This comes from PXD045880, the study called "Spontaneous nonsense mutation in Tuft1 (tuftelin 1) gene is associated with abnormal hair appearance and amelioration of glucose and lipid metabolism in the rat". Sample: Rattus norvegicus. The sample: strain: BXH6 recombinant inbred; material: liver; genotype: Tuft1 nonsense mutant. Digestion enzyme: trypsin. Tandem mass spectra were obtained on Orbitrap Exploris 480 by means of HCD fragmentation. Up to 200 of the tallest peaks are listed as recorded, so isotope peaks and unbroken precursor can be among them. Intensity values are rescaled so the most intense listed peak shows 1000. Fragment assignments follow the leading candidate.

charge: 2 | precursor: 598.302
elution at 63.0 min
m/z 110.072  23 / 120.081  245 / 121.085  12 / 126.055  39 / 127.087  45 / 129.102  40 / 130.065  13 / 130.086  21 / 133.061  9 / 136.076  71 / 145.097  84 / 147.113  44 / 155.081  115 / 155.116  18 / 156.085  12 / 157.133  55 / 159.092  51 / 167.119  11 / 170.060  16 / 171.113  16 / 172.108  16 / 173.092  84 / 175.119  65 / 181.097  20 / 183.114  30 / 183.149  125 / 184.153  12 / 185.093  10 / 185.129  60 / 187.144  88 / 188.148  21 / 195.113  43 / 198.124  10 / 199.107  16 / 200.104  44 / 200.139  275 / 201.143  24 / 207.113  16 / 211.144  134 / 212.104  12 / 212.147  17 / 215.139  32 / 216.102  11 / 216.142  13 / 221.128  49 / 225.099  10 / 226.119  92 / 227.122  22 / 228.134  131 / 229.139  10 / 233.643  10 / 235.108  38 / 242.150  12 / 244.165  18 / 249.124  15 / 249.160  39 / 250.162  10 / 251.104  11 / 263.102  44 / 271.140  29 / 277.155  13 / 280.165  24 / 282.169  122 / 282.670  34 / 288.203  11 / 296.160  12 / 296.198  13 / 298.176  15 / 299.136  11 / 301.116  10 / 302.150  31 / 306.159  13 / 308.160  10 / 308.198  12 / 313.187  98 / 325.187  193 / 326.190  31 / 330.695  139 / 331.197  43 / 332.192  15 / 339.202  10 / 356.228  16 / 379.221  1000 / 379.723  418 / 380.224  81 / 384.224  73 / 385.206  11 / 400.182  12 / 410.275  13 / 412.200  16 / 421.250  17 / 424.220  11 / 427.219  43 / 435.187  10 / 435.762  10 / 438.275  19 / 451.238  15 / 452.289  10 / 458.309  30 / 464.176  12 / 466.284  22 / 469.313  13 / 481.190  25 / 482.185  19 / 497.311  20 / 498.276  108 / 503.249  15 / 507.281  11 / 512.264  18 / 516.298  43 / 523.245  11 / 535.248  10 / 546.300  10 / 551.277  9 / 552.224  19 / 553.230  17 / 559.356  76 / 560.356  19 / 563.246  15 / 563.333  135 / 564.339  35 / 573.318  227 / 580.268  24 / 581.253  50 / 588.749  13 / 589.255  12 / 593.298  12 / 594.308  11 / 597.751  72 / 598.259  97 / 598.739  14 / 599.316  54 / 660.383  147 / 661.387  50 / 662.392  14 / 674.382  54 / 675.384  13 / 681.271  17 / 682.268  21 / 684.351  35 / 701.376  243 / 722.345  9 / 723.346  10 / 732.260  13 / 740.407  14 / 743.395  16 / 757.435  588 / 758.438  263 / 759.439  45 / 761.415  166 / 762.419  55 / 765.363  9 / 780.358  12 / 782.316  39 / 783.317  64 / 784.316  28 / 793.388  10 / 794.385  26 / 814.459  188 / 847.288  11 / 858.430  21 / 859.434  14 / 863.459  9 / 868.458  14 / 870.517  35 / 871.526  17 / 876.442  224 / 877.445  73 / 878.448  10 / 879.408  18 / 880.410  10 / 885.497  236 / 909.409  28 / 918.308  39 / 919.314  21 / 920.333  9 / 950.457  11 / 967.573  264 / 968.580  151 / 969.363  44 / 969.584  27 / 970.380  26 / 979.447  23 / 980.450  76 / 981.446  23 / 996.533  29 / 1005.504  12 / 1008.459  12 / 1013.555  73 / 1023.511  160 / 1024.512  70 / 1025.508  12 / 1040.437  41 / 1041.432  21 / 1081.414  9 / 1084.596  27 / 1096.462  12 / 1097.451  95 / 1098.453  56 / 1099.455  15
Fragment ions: y1 (175.12); y2 (288.20); y4 (458.31); y5 (559.36); y6 (674.38); y7 (761.42); y8 (876.44); y9 (1023.51); y9²⁺ (512.26); b2 (173.09); b4 (435.19); y8-H2O (858.43); y9-H2O (1005.50); y9-H2O²⁺ (503.25); b2-H2O (155.08); b3-H2O (302.15); a2 (145.10); immonium F (120.08); immonium F iso1 (121.09); b2-H2O iso1 (156.09); y5 iso1 (560.36); y6 iso1 (675.38); y7 iso1 (762.42); y8-H2O iso1 (859.43); y8 iso1 (877.45); y8 iso2 (878.45); y9 iso1 (1024.51); y9 iso2 (1025.51)
Top hit: ATFDSDTGLLR [99%]
Elemental formula: C51H82N14O19
Protein's organism: Rattus norvegicus
Stretches of unproven order: A1-T2, G8-L9